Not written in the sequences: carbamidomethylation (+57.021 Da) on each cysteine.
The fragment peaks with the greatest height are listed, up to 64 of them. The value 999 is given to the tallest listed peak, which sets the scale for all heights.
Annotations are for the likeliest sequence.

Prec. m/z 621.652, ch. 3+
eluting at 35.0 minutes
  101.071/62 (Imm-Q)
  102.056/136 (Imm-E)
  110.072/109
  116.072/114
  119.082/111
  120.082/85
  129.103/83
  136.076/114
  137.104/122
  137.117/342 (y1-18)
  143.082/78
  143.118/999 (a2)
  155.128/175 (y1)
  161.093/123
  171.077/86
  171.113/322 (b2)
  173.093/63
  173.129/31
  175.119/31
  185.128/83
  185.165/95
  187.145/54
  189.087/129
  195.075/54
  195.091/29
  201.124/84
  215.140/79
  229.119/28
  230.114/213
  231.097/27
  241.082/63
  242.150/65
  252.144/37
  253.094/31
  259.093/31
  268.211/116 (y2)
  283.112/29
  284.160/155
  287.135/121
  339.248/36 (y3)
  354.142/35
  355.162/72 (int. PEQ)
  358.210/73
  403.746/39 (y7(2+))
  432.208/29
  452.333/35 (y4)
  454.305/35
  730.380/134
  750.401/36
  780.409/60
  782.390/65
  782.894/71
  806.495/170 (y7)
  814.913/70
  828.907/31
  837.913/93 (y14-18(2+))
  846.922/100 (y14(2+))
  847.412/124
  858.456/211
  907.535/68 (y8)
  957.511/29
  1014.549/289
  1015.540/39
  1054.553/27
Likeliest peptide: AVEEEDK(+8)M(ox)TPEQLAIK(+8) 0.99
Modifications: a heavy SILAC label on K7, oxidation on M8 and a heavy SILAC label on K16
Theoretical neutral mass: 1861.9314 Da
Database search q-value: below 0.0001
Source protein: 26S proteasome non-ATPase regulatory subunit 14 (PSMD14, O00487)

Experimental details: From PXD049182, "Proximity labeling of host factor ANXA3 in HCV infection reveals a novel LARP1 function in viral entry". Experimental condition: organism: Homo sapiens; hepatitis C virus; strain: Huh7.5; material: cell lysate streptavidin pull-down; extract: biotinylated proteins, streptavidin enrichment, in-gel trypsin digest. The digest was prepared with trypsin. Spectra were acquired by HCD fragmentation; the instrument was Q Exactive.